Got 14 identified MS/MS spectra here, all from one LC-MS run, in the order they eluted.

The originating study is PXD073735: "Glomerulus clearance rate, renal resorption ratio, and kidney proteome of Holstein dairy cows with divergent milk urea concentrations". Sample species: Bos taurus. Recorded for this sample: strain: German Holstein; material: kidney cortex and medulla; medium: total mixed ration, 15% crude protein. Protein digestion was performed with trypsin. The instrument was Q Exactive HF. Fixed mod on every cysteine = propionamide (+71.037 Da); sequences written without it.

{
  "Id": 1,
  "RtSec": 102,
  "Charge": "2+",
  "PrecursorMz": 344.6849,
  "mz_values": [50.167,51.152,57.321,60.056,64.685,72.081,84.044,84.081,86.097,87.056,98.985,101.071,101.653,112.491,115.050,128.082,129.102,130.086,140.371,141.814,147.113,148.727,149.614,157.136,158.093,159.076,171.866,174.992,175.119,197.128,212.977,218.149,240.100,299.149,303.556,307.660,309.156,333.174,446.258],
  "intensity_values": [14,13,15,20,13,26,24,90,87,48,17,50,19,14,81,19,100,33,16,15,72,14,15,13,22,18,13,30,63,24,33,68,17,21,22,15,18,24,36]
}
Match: GGQIDAK
Match probability: 0.95
Formula: C28H49N9O11; Error: +0.1 ppm; From protein: Ankyrin 2 (ANK2, A0AAA9T728); Observed mass: 687.355 Da; Stretches of unproven order: none
Assigned peaks:
84.044  Imm-Q-NH3
84.081  Imm-K-NH3
86.097  Imm-L/I
87.056  a2
101.071  Imm-Q
115.050  b2
129.102  y1-H2O
130.086  y1-NH3
147.113  y1
218.149  y2
307.660  y6-NH3++
333.174  y3
446.258  y4

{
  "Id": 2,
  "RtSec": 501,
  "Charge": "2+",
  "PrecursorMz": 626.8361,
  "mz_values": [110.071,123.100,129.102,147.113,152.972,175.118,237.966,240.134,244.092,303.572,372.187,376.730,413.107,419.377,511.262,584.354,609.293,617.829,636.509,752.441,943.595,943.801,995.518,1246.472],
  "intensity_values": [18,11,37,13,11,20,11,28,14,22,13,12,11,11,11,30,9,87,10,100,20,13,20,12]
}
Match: EKNEPAPPSKR
Match probability: 0.99
Formula: C53H89N17O18; Error: +0.4 ppm; From protein: LDL receptor related protein associated protein 1 (LRPAP1, A0A3Q1MD85); Observed mass: 1251.658 Da; Stretches of unproven order: E1-K2, P5-A6, P7-K10
Assigned peaks:
175.118  y1
240.134  b2-H2O
244.092  int NE
372.187  b3
376.730  y7++
584.354  y5
617.829  precursor-H2O++
752.441  y7
995.518  y9

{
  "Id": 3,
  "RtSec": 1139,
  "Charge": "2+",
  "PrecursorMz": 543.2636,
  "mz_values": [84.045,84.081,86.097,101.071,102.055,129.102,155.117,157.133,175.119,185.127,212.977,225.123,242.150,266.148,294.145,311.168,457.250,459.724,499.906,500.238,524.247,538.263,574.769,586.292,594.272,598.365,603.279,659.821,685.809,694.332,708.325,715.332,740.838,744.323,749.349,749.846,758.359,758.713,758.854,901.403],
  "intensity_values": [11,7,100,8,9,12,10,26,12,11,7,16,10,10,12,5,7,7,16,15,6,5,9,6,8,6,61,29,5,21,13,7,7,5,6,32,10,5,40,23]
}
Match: ALGEEEGGAPR
Match probability: 0.99
Formula: C44H72N14O18; Error: -2.1 ppm; From protein: Zinc finger protein 428 (ZNF428, E1BJ55); Observed mass: 1084.513 Da; Stretches of unproven order: A1-L2, G7-P10
Assigned peaks:
84.045  Imm-E-H2O
86.097  Imm-L/I
102.055  Imm-E
157.133  a2
175.119  y1
185.127  b2
242.150  b3
457.250  y5
500.238  b5
586.292  y6
715.332  y7
901.403  y9

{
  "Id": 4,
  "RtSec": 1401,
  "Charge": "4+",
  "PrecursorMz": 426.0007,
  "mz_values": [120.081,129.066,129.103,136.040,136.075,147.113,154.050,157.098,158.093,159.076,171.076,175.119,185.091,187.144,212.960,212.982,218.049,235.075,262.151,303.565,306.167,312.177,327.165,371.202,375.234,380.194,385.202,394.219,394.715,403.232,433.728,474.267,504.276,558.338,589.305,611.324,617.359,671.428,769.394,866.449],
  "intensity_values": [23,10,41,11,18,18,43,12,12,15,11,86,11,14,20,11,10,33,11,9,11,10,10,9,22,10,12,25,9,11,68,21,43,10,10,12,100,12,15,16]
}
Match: KKPPGTLLPSAHAVER
Match probability: 0.90
Formula: C76H129N23O21; Error: +0.2 ppm; From protein: Acyl-CoA dehydrogenase family member 10 (LOC511425, A0AAA9TJ26); Observed mass: 1699.974 Da; Stretches of unproven order: P3-L8, S10-A11, V14-E15
Assigned peaks:
129.103  b2++
158.093  y1-NH3
175.119  y1
306.167  y5++
385.202  y7++
403.232  y3
433.728  y8++
474.267  y4
611.324  y5
769.394  y7
866.449  y8

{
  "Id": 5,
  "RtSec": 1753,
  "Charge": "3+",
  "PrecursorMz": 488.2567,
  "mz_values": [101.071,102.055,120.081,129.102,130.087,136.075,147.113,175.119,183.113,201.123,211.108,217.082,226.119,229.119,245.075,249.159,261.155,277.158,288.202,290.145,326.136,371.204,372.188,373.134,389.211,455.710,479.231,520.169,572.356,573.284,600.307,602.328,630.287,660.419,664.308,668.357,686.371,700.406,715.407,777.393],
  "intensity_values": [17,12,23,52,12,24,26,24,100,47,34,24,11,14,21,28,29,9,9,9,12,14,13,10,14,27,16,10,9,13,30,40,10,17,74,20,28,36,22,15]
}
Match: LDKDLTIGQM(ox)QGK
Match probability: 0.90
Formula: C61H107N17O22S; Error: -1.0 ppm; From protein: Protein phosphatase methylesterase 1 (PPME1, Q58DN4); Observed mass: 1461.748 Da; Stretches of unproven order: L1-D2, K3-T6, G8-Q9, M10-G12
Assigned peaks:
101.071  Imm-Q
129.102  y1-H2O
130.087  y1-NH3
147.113  y1
201.123  a2
211.108  b2-H2O
229.119  b2
479.231  y4
600.307  y6-CH4SO
664.308  y6
668.357  b6-H2O
686.371  b6
777.393  y7

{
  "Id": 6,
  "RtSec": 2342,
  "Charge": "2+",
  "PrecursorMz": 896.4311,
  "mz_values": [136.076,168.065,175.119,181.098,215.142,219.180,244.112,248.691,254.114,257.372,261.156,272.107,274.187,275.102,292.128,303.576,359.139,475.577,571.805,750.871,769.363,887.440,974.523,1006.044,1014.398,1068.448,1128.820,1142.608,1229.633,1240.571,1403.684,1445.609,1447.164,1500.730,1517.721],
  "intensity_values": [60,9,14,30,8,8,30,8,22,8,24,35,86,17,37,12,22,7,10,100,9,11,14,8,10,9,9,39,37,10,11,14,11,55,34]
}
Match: YQPCSPATQEELINK
Match probability: 0.90
Formula: C77H122N20O27S; Error: -1.8 ppm; From protein: Elongation factor G, mitochondrial (GFM1, A0AAA9TGR1); Observed mass: 1790.848 Da; Stretches of unproven order: Y1-Q2, P6-A7, T8-I13, N14-K15
Assigned peaks:
136.076  Imm-Y
244.112  int PC-CO
261.156  y2
272.107  int PC
275.102  b2-NH3
292.128  b2
359.139  int PCS
571.805  y10++
750.871  y13++
887.440  precursor-H2O++
974.523  y8
1142.608  y10
1229.633  y11
1403.684  y12
1500.730  y13

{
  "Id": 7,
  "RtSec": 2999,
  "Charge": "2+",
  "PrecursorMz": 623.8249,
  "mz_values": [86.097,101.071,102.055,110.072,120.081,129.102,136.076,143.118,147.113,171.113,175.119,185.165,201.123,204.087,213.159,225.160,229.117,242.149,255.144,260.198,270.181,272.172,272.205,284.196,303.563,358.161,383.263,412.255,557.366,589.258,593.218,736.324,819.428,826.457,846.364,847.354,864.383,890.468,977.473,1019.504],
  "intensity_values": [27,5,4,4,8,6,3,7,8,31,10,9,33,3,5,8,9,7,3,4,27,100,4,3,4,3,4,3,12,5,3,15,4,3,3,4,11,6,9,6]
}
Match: VAVIQFSDDPR
Match probability: 0.99
Formula: C55H87N15O18; Error: -0.1 ppm; From protein: Collagen alpha-3(VI) chain (COL6A3, E1BB91); Observed mass: 1245.635 Da; Stretches of unproven order: V1-A2, S7-D9
Assigned peaks:
86.097  Imm-L/I
101.071  Imm-Q
120.081  Imm-F
143.118  a2
171.113  b2
175.119  y1
185.165  int VI-CO
213.159  int VI
242.149  int IQ
255.144  y2-NH3
270.181  b3
272.172  y2
284.196  int AVI
383.263  b4
412.255  int AVIQ
589.258  y5
736.324  y6
847.354  y7-NH3
864.383  y7
977.473  y8

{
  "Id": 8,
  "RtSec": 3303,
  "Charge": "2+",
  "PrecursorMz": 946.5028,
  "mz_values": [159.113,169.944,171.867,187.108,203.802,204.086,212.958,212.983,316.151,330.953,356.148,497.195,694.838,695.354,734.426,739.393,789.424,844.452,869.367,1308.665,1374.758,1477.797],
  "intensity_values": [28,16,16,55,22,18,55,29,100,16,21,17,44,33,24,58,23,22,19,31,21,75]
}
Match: SVEVPEEFQIHSHLLK
Match probability: 0.90
Formula: C86H134N22O26; Error: +3.7 ppm; From protein: 2-oxoadipate dehydrogenase complex component E1 (DHTKD1, A0A3Q1M6S6); Observed mass: 1890.991 Da; Stretches of unproven order: S1-V2, P5-I10, H11-K16
Assigned peaks:
159.113  a2
187.108  b2
316.151  b3
356.148  int PEE
734.426  y6
739.393  y12++
844.452  y14-H2O++
1477.797  y12

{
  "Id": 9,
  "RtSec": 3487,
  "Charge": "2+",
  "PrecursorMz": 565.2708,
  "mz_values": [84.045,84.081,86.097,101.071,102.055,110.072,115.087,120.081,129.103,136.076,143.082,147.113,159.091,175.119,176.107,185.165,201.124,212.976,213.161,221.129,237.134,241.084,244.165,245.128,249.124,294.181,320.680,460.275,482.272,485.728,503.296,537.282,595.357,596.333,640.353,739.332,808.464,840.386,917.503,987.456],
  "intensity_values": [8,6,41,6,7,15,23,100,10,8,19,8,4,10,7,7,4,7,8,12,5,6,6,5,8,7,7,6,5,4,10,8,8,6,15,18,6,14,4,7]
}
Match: AAFTSDGWFK
Match probability: 0.99
Formula: C54H72N12O15; Error: +2.7 ppm; From protein: Malonate--CoA ligase ACSF3, mitochondrial (ACSF3, Q58DN7); Observed mass: 1128.527 Da; Stretches of unproven order: T4-D6, G7-W8
Assigned peaks:
84.081  Imm-K-NH3
115.087  a2
120.081  Imm-F
129.103  y1-H2O
143.082  b2
147.113  y1
159.091  Imm-W
221.129  int FT-CO
249.124  int FT
294.181  y2
537.282  y4
840.386  y7
987.456  y8

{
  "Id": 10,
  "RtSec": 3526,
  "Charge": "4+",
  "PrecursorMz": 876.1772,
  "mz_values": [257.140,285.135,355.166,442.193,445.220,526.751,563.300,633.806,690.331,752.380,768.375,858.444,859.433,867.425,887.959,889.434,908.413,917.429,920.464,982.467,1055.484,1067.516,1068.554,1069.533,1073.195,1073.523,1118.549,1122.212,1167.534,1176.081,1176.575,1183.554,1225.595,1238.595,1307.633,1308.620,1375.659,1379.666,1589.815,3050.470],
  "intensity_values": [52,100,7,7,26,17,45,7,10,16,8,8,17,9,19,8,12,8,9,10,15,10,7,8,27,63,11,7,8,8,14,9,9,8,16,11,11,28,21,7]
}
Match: HFPEAGIHYVDSTTGDGKPLPVQFSGNCSLEK
Match probability: 0.90
Formula: C155H233N41O50S; Error: +3.6 ppm; From protein: NADH dehydrogenase [ubiquinone] 1 alpha subcomplex subunit 10, mitochondrial (NDUFA10, P34942); Observed mass: 3500.680 Da; Stretches of unproven order: P3-I7, S12-D16, G17-K18, P19-L20, P21-V22, S25-K32
Assigned peaks:
257.140  a2
285.135  b2
445.220  b8++
526.751  b9++
633.806  b11++
690.331  y12++
752.380  b7
887.959  y16++
889.434  b8
908.413  y8
917.429  y25+++
1055.484  y9
1073.195  y30+++
1073.523  y30+++ 13C
1118.549  y21++
1122.212  y31+++
1167.534  y22-NH3++
1176.081  y22++
1176.575  y22++ 13C
1183.554  y10
1225.595  y23++
1375.659  y25++
1379.666  y12
1589.815  y14

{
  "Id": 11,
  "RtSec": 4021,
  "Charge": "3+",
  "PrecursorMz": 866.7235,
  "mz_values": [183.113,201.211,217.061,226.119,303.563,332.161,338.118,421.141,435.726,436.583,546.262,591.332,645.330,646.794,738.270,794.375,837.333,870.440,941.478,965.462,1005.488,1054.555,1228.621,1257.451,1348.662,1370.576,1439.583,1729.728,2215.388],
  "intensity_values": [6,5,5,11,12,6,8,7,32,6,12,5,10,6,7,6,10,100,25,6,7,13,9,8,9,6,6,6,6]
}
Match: YCVGDEVSM(ox)ADLCLAPQVANADR
Match probability: 0.90
Formula: C107H172N30O39S3; Error: -2.8 ppm; From protein: Maleylacetoacetate isomerase (GSTZ1, A0AAA9TXU3); Observed mass: 2597.149 Da; Stretches of unproven order: Y1-C2, V3-E6, S8-D11, P16-Q17, A19-R23
Assigned peaks:
226.119  int PQ
338.118  b2
435.726  y8++
546.262  y5
645.330  y6
738.270  b6
837.333  b7
870.440  y8
941.478  y9
1054.555  y10
1228.621  y11
1257.451  b11
1370.576  b12

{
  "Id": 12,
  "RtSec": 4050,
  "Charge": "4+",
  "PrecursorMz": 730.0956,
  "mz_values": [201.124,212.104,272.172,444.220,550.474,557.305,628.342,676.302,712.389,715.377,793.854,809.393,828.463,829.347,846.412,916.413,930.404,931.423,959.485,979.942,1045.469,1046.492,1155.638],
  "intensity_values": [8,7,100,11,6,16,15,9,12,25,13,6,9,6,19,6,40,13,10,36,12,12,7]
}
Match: CDLSYLHTSHCLASGEVMISALGDPR
Match probability: 0.90
Formula: C123H197N35O41S3; Error: -1.2 ppm; From protein: Methanethiol oxidase (SELENBP1, Q2KJ32); Observed mass: 2916.353 Da; Stretches of unproven order: C1-A13, S14-E16, G23-D24, P25-R26
Assigned peaks:
201.124  int LS
272.172  y2
444.220  y4
557.305  y5
628.342  y6
715.377  y7
793.854  b13++
828.463  y8
930.404  b16++
959.485  y9
979.942  b17++
1045.469  b18++

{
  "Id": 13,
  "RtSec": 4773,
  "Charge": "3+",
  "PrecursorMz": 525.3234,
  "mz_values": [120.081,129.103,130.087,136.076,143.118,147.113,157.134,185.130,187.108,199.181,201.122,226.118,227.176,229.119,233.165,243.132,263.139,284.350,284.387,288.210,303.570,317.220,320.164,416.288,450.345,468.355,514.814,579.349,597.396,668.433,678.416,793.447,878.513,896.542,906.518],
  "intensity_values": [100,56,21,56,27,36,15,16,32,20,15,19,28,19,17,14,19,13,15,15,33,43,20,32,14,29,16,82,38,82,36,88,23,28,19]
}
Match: KLLIEALDVYVGIK
Match probability: 0.99
Formula: C75H128N16O20; Error: -0.5 ppm; From protein: gamma-butyrobetaine dioxygenase (BBOX1, F1N4U6); Observed mass: 1572.948 Da; Stretches of unproven order: K1-I4, G12-I13
Assigned peaks:
129.103  y1-H2O
130.087  y1-NH3
136.076  Imm-Y
147.113  y1
157.134  int AL-CO
185.130  int AL
199.181  int LL-CO
201.122  int LD-CO
227.176  int LL
229.119  int LD
243.132  int IE
263.139  int VY
317.220  y3
416.288  y4
450.345  b4-H2O
468.355  b4
579.349  y5
597.396  b5
668.433  b6
678.416  y6
793.447  y7
896.542  b8
906.518  y8

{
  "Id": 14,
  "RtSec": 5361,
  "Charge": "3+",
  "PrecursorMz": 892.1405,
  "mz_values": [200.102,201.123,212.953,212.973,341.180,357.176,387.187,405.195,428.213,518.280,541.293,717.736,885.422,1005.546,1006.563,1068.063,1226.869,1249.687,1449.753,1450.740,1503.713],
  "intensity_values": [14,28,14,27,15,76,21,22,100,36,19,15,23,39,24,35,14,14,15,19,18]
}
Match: DIQALPTGSTQLAEMIFNLLLEEK
Match probability: 0.90
Formula: C119H196N28O39S; Error: +2.3 ppm; From protein: Signal transducer and activator of transcription (STAT2, E1B8Z4); Observed mass: 2673.400 Da; Stretches of unproven order: D1-Q3, P6-L12, A13-E14, M15-I16, F17-L20, E22-K24
Assigned peaks:
200.102  int QA
201.123  a2
357.176  b3
387.187  y3-H2O
405.195  y3
428.213  b4
518.280  y4
541.293  b5
1005.546  y8
1249.687  y10
1449.753  y12